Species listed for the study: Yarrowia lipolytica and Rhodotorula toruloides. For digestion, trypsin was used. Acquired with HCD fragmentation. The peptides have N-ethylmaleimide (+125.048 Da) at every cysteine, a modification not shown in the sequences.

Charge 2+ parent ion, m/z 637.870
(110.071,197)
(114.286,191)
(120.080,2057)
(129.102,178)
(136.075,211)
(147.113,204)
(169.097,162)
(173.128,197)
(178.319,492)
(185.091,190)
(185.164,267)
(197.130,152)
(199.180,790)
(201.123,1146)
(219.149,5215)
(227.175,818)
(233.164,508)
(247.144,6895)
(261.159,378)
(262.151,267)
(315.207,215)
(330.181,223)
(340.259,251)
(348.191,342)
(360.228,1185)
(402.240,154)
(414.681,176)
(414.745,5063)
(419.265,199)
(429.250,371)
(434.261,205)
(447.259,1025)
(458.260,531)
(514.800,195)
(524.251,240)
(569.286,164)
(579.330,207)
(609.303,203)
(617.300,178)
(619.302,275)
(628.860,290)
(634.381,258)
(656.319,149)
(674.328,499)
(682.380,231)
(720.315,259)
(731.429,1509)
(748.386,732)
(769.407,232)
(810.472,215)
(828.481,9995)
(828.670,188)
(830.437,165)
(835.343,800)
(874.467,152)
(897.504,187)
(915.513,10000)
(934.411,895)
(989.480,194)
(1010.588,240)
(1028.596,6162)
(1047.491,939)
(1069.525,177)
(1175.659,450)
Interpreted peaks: 147.113 = y1, 434.261 = y4, 634.381 = y6, 731.429 = y7, 828.481 = y8, 414.745 = y8(2+), 915.513 = y9, 458.260 = y9(2+), 1028.596 = y10, 514.800 = y10(2+), 1175.659 = y11, 247.144 = b2, 360.228 = b3, 447.259 = b4, 129.102 = y1-H2O, 810.472 = y8-H2O, 897.504 = y9-H2O, 1010.588 = y10-H2O, 579.330 = y11-H2O(2+), 429.250 = b4-H2O, 219.149 = a2, 419.265 = a4, 628.860 = precursor-H2O(2+), 173.128 = int IS-CO, 185.091 = int SP, 201.123 = int IS, 233.164 = int FI-CO, 261.159 = int FI, 330.181 = int FIS-H2O, 348.191 = int FIS, 120.080 = F immonium
Top candidate: VFISPPSLSSLK (near certain)
PTMs: none; Share of listed intensity explained: 84%; Bond coverage: 8 of 11; Measured neutral mass: 1273.725 Da; Peptide ends: one end was not made by the enzyme